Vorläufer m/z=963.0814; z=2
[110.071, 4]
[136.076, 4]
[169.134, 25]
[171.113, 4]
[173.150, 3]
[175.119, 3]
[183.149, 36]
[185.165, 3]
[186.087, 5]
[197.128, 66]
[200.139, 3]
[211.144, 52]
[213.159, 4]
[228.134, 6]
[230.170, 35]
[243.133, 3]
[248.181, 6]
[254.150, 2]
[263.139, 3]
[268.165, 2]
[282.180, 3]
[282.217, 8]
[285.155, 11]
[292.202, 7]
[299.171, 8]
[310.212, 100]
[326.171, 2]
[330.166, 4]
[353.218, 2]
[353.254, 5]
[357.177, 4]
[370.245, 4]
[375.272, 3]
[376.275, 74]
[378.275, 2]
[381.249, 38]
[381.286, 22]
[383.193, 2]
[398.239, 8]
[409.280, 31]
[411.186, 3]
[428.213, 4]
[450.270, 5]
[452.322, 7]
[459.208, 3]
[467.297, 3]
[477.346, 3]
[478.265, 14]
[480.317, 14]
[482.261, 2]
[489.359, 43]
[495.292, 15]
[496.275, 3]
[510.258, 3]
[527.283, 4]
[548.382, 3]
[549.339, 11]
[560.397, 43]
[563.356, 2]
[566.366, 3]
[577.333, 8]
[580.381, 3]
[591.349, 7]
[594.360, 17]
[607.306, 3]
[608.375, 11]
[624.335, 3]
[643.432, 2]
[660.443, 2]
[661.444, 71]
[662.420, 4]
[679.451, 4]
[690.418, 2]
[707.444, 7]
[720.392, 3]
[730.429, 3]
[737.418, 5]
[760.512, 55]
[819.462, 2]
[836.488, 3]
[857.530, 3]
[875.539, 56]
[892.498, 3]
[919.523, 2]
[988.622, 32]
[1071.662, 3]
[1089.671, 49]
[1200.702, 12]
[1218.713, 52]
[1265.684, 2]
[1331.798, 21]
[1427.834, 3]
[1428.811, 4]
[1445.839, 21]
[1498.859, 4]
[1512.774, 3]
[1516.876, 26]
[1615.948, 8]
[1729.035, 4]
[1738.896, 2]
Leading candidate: VPIVANLETLDVTALK(+229.16)
Certainty: 0.99
Other contenders: nothing close
Modifications: a TMT 6/10/11-plex tag on K16
Formula: C85[13C]4H154N19[15N]O26
Theoretical neutral mass: 1924.1448 Da
Mass error: +1.8 ppm
Bonds covered: 14 of 15
Source protein: ATP-dependent Clp protease ATP-binding subunit ClpX (clpX, P63789)
Residues: 302-317
Protein's organism: Staphylococcus aureus
Precursor neutral mass: 1924.148 Da
Interpreted peaks:
169.134 → a2
171.113 → int(VA)
183.149 → int(PI-CO)
185.165 → int(IV-CO)
186.087 → int(AN)
197.128 → b2
200.139 → int(NL-CO)
211.144 → int(PI)
213.159 → int(IV)
228.134 → int(NL)
230.170 → whole tag
243.133 → int(LE)
282.217 → a3
285.155 → int(VAN)
292.202 → b3-H2O
299.171 → int(ANL)
310.212 → b3
330.166 → int(TLD)
357.177 → int(NLE)
376.275 → y1
381.249 → int(PIVA)
381.286 → a4
398.239 → int(IVAN)
409.280 → b4
428.213 → int(ANLE)
452.322 → a5
459.208 → int(ETLD)
480.317 → b5
489.359 → y2
495.292 → int(PIVAN)
560.397 → y3
566.366 → a6
577.333 → b6-NH3
594.360 → b6
608.375 → int(PIVANL)
643.432 → y4-H2O
661.444 → y4
679.451 → a7
690.418 → b7-NH3
707.444 → b7
760.512 → y5
819.462 → b8-NH3
836.488 → b8
857.530 → y6-H2O
875.539 → y6
919.523 → b9-H2O
988.622 → y7
1071.662 → y8-H2O
1089.671 → y8
1200.702 → y9-H2O
1218.713 → y9
1331.798 → y10
1427.834 → y11-H2O
1428.811 → y11-NH3
1445.839 → y11
1498.859 → y12-H2O
1516.876 → y12
1615.948 → y13
1729.035 → y14

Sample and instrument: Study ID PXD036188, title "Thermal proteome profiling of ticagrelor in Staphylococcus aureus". This sample is of Staphylococcus aureus origin. The sample: tmt mix: ticagrelor doses and temperatures (2D thermal proteome profiling). The proteins had been digested by trypsin. The data come from Q Exactive.